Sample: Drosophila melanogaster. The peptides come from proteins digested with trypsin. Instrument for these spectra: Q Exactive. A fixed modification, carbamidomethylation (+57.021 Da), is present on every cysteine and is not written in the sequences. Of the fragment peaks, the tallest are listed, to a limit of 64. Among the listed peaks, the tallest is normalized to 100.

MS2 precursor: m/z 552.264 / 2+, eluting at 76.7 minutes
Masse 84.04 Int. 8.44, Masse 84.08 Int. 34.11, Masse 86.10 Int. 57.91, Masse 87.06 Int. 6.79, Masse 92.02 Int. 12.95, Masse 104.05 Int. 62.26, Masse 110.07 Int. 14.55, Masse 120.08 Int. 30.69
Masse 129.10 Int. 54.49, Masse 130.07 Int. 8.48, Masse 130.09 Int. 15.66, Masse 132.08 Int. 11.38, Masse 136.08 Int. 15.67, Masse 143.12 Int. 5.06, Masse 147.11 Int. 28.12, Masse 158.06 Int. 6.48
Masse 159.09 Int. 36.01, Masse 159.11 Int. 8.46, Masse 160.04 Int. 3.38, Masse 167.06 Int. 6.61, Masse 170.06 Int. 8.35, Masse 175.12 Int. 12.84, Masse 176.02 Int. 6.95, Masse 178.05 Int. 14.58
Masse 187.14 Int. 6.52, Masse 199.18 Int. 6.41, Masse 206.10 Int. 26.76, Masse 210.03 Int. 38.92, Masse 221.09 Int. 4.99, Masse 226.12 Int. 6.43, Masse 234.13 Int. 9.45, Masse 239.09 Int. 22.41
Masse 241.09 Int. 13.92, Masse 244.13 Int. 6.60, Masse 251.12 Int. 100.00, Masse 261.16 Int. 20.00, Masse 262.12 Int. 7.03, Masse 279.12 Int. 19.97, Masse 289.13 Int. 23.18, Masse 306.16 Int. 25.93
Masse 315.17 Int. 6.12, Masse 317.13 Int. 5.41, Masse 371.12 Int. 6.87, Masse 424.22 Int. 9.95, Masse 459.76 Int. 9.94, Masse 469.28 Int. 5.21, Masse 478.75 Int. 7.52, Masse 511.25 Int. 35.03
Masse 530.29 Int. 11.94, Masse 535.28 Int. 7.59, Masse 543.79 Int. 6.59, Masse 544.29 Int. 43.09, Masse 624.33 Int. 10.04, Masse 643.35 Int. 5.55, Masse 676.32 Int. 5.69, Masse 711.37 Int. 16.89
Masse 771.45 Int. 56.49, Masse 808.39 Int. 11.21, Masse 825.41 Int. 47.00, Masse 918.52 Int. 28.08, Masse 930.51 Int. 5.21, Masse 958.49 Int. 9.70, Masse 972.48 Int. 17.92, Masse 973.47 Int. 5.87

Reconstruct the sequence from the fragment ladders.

Given a precursor m/z of 552.264 and a charge of 2+, the neutral mass equals 1102.513 Da.

Take water plus a proton (19.018) as the start and read the y series from the C-terminus:
y1 147.11: +128.09 = K
y2 261.16: +114.05 = N
y3 424.22: +163.06 = Y
y4 511.25: +87.03 = S
y5 624.33: +113.08 = L/I
y6 711.37: +87.04 = S
y7 825.41: +114.04 = N
y8 972.48: +147.07 = F
From the end of the y ladder to the whole peptide (MH+): 131.04 = M

The assignment is MFNSISYNK, and calculation gives its mass as 1102.512 Da. Note that the steps do not separate L from I.

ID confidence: almost certain
Peak identities: {"y1": 147.11, "y2": 261.16, "y3": 424.22, "y4": 511.25, "y5": 624.33, "y6": 711.37, "y7": 825.41, "y8": 972.48, "b2": 279.12, "y1-H2O": 129.10, "y1-NH3": 130.09, "y2-NH3": 244.13, "y7-NH3": 808.39, "a2": 251.12, "int(FN)": 262.12, "int(NSI)": 315.17, "immonium K-NH3": 84.08, "immonium L/I": 86.10, "immonium N": 87.06, "immonium M": 104.05, "immonium F": 120.08, "immonium Y": 136.08}
Likely co-fragmented peptide: WFGERPGKK, 2+, precursor 552.80. Ions: b5 676.32, y7 771.45, y8 918.52, b8 958.49